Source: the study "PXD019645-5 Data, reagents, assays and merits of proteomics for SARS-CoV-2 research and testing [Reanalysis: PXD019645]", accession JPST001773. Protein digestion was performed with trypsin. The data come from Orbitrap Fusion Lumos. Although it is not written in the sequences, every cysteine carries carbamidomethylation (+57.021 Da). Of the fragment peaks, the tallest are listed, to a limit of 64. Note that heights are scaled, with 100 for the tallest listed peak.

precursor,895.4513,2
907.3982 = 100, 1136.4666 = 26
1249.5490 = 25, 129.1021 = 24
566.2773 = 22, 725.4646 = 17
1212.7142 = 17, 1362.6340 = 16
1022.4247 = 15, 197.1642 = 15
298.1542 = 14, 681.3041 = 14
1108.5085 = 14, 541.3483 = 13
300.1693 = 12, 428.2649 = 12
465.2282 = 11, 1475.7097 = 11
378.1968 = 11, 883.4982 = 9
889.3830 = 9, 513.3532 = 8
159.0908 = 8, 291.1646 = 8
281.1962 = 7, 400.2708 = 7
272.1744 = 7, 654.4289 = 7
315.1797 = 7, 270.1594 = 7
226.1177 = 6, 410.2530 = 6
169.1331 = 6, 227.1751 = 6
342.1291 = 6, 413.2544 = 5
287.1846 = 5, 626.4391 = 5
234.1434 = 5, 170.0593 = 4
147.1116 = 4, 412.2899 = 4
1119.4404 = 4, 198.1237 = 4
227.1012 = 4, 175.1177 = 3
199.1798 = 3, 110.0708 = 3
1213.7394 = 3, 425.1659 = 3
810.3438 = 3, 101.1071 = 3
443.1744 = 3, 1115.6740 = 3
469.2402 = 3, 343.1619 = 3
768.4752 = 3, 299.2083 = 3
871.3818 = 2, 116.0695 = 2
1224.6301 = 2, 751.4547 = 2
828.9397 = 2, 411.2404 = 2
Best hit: KWLLLNDPEDTSSGSK
Estimated probability: 0.99
PTMs: none | Elemental formula: C78H124N20O28 | Theoretical neutral mass: 1788.8894 Da | Bonds covered: 14 of 15 | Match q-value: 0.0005 | Observed mass: 1788.888 Da
Assignments:
ion	m/z
a1	101.1071
y1-H2O	129.1021
y1	147.1116
immonium W	159.0908
internal LL-CO	199.1798
internal PE	227.1012
internal LL	227.1751
y2	234.1434
internal WL-CO	272.1744
a2	287.1846
y3	291.1646
b2-NH3	298.1542
internal WL	300.1693
b2	315.1797
internal DPE	342.1291
internal LND	343.1619
y4	378.1968
a3	400.2708
b3-H2O	410.2530
b3-NH3	411.2404
internal WLL	413.2544
b3	428.2649
internal PEDT	443.1744
y5	465.2282
a4	513.3532
b4	541.3483
y6	566.2773
a5	626.4391
b5	654.4289
y7	681.3041
b6-NH3	751.4547
b6	768.4752
y8	810.3438
b7	883.4982
y9-H2O	889.3830
y9	907.3982
y10	1022.4247
y11-NH3	1119.4404
y11	1136.4666
b10	1224.6301
y12	1249.5490
y13	1362.6340
y14	1475.7097